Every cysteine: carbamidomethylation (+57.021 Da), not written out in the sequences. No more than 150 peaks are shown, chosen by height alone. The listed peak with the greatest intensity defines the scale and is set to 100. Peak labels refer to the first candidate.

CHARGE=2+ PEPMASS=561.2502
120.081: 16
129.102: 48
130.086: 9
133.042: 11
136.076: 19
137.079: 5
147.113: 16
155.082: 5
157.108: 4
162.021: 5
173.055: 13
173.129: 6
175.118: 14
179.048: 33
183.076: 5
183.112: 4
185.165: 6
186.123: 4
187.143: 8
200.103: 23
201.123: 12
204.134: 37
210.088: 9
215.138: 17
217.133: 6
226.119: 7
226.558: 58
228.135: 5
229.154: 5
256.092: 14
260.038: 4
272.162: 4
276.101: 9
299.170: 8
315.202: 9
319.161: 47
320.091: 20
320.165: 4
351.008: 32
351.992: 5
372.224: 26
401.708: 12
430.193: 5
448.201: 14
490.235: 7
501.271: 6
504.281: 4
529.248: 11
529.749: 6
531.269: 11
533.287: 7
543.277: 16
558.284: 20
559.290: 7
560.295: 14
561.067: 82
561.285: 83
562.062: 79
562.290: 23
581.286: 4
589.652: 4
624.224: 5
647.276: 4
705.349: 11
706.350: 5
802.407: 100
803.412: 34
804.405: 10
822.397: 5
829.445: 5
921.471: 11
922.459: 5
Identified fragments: 147.113 [y1+ +K]; 315.202 [y3+ +PA]; 372.224 [y4+ +G]; 501.271 [y5+ +E]; 558.284 [y6+ +G]; 705.349 [y7+ +F]; 802.407 [y8+ +P]; 401.708 [y8++]; 173.055 [b2+ +DG]; 320.091 [b3+ +M(+15.99)]; 129.102 [y1-H2O+]; 130.086 [y1-NH3+]; 201.123 [y2-NH3+]; 256.092 [b3-CH4SO+]; 529.248 [parent-CH4SO++]; 226.119 [internal-GPA]; 120.081 [imm. F]; 529.749 [parent-CH4SO++ 13C]; 559.290 [y6+ 13C]; 706.350 [y7+ 13C]; 803.412 [y8+ 13C]
Best hit: DGM(+15.99)PFGEGPAK [99%]
Modified residues: oxidation on M3
Formula: C48H72N12O17S
Backbone bonds with an ion: 8 of 10
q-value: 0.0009
From protein: Dipeptidase PepV (CBS1_03645, A0ABX5QR39)
Organism: Fervidobacterium changbaicum

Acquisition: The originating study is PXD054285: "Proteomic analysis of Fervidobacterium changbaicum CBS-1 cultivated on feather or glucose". Sample source (organism): Fervidobacterium changbaicum. Proteolysis was carried out with trypsin. Which instrument? Orbitrap Exploris 480.